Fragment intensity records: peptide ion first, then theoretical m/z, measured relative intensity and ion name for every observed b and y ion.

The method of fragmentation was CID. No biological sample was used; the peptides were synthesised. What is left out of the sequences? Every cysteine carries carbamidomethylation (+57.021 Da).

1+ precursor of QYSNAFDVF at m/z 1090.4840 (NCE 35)
    mz:493.204; abundance:30; ann:b(4)
    mz:564.241; abundance:50; ann:b(5)
    mz:711.310; abundance:70; ann:b(6)
    mz:712.330; abundance:20; ann:y(6)
    mz:799.362; abundance:50; ann:y(7)
    mz:826.337; abundance:190; ann:b(7)
    mz:925.405; abundance:999; ann:b(8)

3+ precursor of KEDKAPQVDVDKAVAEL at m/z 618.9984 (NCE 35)
    mz:258.145; abundance:20; ann:b(2)
    mz:261.145; abundance:30; ann:y(2)
    mz:332.182; abundance:40; ann:y(3)
    mz:373.172; abundance:50; ann:b(3)
    mz:399.211; abundance:70; ann:b(7)^2
    mz:422.742; abundance:10; ann:y(8)^2
    mz:431.250; abundance:50; ann:y(4)
    mz:448.745; abundance:200; ann:b(8)^2
    mz:501.267; abundance:40; ann:b(4)
    mz:502.287; abundance:40; ann:y(5)
    mz:506.259; abundance:270; ann:b(9)^2
    mz:529.790; abundance:20; ann:y(10)^2
    mz:555.793; abundance:190; ann:b(10)^2
    mz:572.304; abundance:100; ann:b(5)
    mz:593.819; abundance:20; ann:y(11)^2
    mz:630.382; abundance:50; ann:y(6)
    mz:642.346; abundance:90; ann:y(12)^2
    mz:669.357; abundance:30; ann:b(6)
    mz:677.354; abundance:50; ann:b(12)^2
    mz:677.864; abundance:60; ann:y(13)^2
    mz:712.873; abundance:100; ann:b(13)^2
    mz:741.912; abundance:100; ann:y(14)^2
    mz:745.409; abundance:180; ann:y(7)
    mz:762.407; abundance:639; ann:b(14)^2
    mz:797.415; abundance:40; ann:b(7)
    mz:797.925; abundance:749; ann:b(15)^2
    mz:799.425; abundance:290; ann:y(15)^2
    mz:844.477; abundance:170; ann:y(8)
    mz:862.447; abundance:999; ann:b(16)^2
    mz:863.947; abundance:579; ann:y(16)^2
    mz:896.484; abundance:50; ann:b(8)
    mz:959.504; abundance:230; ann:y(9)
    mz:1011.511; abundance:30; ann:b(9)
    mz:1058.573; abundance:90; ann:y(10)
    mz:1110.579; abundance:20; ann:b(10)
    mz:1225.606; abundance:20; ann:b(11)
    mz:1283.684; abundance:20; ann:y(12)

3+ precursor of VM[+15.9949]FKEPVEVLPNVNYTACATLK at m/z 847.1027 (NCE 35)
    mz:326.162; abundance:20; ann:b(5)^2
    mz:361.245; abundance:20; ann:y(3)
    mz:424.223; abundance:10; ann:b(7)^2
    mz:432.282; abundance:10; ann:y(4)
    mz:488.744; abundance:70; ann:b(8)^2
    mz:522.274; abundance:20; ann:b(4)
    mz:538.278; abundance:220; ann:b(9)^2
    mz:592.312; abundance:40; ann:y(5)
    mz:594.820; abundance:200; ann:b(10)^2
    mz:643.347; abundance:20; ann:b(11)^2
    mz:651.317; abundance:40; ann:b(5)
    mz:663.349; abundance:60; ann:y(6)
    mz:676.337; abundance:999; ann:y(12)^2
    mz:700.368; abundance:40; ann:b(12)^2
    mz:732.879; abundance:200; ann:y(13)^2
    mz:748.370; abundance:20; ann:b(6)
    mz:749.902; abundance:90; ann:b(13)^2
    mz:764.397; abundance:140; ann:y(7)
    mz:782.414; abundance:40; ann:y(14)^2
    mz:806.924; abundance:60; ann:b(14)^2
    mz:888.455; abundance:80; ann:b(15)^2
    mz:927.460; abundance:100; ann:y(8)
    mz:938.979; abundance:50; ann:b(16)^2
    mz:944.995; abundance:20; ann:y(17)^2
    mz:974.498; abundance:40; ann:b(17)^2
    mz:976.481; abundance:90; ann:b(8)
    mz:1009.517; abundance:20; ann:y(18)^2
    mz:1041.503; abundance:190; ann:y(9)
    mz:1054.513; abundance:30; ann:b(18)^2
    mz:1073.564; abundance:10; ann:y(19)^2
    mz:1075.549; abundance:140; ann:b(9)
    mz:1090.032; abundance:60; ann:b(19)^2
    mz:1140.572; abundance:70; ann:y(10)
    mz:1147.099; abundance:30; ann:y(20)^2
    mz:1188.633; abundance:430; ann:b(10)
    mz:1197.098; abundance:10; ann:b(21)^2
    mz:1254.615; abundance:30; ann:y(11)
    mz:1351.667; abundance:450; ann:y(12)

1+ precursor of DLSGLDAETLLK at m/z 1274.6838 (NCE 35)
    mz:373.281; abundance:40; ann:y(3)
    mz:474.329; abundance:280; ann:y(4)
    mz:486.256; abundance:80; ann:b(5)
    mz:601.283; abundance:50; ann:b(6)
    mz:603.371; abundance:100; ann:y(5)
    mz:672.320; abundance:100; ann:b(7)
    mz:674.408; abundance:609; ann:y(6)
    mz:789.435; abundance:220; ann:y(7)
    mz:801.362; abundance:90; ann:b(8)
    mz:902.519; abundance:300; ann:y(8)
    mz:959.541; abundance:190; ann:y(9)
    mz:1015.494; abundance:420; ann:b(10)
    mz:1046.573; abundance:260; ann:y(10)
    mz:1128.578; abundance:260; ann:b(11)
    mz:1159.657; abundance:999; ann:y(11)